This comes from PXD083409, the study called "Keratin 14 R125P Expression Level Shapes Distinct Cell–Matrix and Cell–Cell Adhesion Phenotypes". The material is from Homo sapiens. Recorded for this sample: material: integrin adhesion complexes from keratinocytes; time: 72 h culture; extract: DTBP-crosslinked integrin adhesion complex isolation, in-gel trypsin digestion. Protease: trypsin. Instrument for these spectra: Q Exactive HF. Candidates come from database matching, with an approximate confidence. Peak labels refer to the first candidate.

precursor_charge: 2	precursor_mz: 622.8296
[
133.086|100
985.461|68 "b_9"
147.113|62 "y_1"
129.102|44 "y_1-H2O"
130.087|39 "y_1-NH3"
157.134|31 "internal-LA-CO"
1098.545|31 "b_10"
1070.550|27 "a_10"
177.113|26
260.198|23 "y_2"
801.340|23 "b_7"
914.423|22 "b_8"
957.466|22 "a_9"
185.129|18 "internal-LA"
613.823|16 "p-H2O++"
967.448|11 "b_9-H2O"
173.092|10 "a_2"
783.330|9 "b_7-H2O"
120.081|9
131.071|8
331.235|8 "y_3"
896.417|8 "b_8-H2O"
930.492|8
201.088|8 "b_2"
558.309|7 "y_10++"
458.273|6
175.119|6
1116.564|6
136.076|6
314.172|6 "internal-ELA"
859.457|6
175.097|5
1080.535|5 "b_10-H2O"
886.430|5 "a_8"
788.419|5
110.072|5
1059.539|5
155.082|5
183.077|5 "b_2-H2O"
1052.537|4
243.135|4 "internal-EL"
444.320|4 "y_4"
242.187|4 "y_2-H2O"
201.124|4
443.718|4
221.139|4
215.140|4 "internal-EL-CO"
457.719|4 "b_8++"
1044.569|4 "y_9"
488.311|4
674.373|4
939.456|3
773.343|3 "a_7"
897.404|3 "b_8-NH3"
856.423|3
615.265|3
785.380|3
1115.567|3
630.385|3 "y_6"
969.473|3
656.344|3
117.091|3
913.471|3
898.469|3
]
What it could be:
1) EAEERGELALK, 99%
Elemental formula: C52H89N15O20
Theoretical neutral mass: 1243.6408 Da
Mass error: +3.1 ppm
Bond coverage: 7 of 10
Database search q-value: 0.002
Precursor neutral mass: 1243.645 Da
Termini: one end was not made by the enzyme
Residues whose order the peaks leave open: E3-R5, G6-E7